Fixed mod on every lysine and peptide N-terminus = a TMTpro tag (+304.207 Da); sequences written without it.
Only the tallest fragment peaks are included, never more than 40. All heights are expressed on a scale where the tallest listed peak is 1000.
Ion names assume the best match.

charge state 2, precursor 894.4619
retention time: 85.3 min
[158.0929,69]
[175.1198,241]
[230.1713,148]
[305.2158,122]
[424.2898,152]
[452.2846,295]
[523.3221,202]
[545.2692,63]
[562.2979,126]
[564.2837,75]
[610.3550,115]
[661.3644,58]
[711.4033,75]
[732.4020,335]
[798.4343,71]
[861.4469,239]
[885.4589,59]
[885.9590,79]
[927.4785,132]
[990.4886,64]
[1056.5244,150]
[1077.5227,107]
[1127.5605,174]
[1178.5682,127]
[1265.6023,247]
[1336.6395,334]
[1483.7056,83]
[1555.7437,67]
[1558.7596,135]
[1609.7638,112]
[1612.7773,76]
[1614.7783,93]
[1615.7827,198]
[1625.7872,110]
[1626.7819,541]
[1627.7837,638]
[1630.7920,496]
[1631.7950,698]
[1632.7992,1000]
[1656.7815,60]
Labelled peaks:
- y1, 175.1198
- y5, 562.2979
- y6, 661.3644
- y7, 732.4020
- y8, 861.4469
- y9, 990.4886
- y10, 1077.5227
- y11, 1178.5682
- y12, 1265.6023
- y13, 1336.6395
- b1, 452.2846
- b2, 523.3221
- b3, 610.3550
- b4, 711.4033
- b5, 798.4343
- b6, 927.4785
- b7, 1056.5244
- b8, 1127.5605
- y1-NH3, 158.0929
- y5-NH3, 545.2692
- a1, 424.2898
- prec-H2O^2+, 885.4589
- whole tag, 305.2158
- prec-H2O^2+ M+1, 885.9590
First choice: FASTSEEAVSAQTR
Posterior probability: 0.99
Precursor error: +3.9 ppm; Bond coverage: 10 of 13; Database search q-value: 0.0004; Source protein: CAP-Gly domain-containing linker protein 1 (Clip1, Q922J3); Protein positions: 813-826; Organism: Mus musculus; Observed mass: 1786.909 Da

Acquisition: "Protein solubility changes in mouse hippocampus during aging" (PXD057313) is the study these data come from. The sample originates from Mus musculus. The sample: run type: fraction series; material: hippocampus; fraction: 34. Proteolytic enzyme: trypsin. Mass spectrometer: Orbitrap Exploris 480. Fragmentation method: HCD.